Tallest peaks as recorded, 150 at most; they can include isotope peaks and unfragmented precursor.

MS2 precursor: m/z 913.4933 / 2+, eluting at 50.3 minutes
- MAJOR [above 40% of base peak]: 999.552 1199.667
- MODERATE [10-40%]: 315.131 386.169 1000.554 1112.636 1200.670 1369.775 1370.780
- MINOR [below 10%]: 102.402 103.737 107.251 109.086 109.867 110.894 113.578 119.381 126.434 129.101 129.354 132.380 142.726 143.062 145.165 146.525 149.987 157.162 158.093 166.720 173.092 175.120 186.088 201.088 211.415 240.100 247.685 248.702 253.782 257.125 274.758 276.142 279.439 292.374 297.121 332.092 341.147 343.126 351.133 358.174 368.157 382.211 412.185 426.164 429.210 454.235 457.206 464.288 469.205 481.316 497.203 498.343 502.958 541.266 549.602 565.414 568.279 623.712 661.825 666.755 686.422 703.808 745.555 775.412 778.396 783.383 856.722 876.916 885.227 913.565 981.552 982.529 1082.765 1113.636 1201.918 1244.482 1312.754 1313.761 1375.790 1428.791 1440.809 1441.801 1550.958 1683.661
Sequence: AENAAGLSLPSETSPLIR
Posterior probability: 99%
Modifications: none | Error: +7.6 ppm | Explained intensity: 71% | Bond coverage: 11 of 17
Assigned peaks:
158.093,y1-NH3
173.092,a2
175.120,y1
186.088,int(NA)
201.088,b2
257.125,int(NAA)
297.121,b3-H2O
315.131,b3
358.174,a4
368.157,b4-H2O
386.169,b4
429.210,a5
457.206,b5
481.316,y4-NH3
497.203,b6-NH3
498.343,y4
686.422,y6
982.529,y9-NH3
999.552,y9
1000.554,y9 iso1
1112.636,y10
1113.636,y10 iso1
1199.667,y11
1200.670,y11 iso1
1312.754,y12
1313.761,y12 iso1
1369.775,y13
1370.780,y13 iso1
1440.809,y14
1441.801,y14 iso1

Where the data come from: Material from Homo sapiens was analysed. Conditions of this sample: clinical group: histologically normal; time: adult; material: heart; extract: basic reversed-phase peptide fractionation; method: basic reversed-phase fractionation, LTQ Orbitrap Velos; fraction: 12. The experiment used HCD for fragmentation.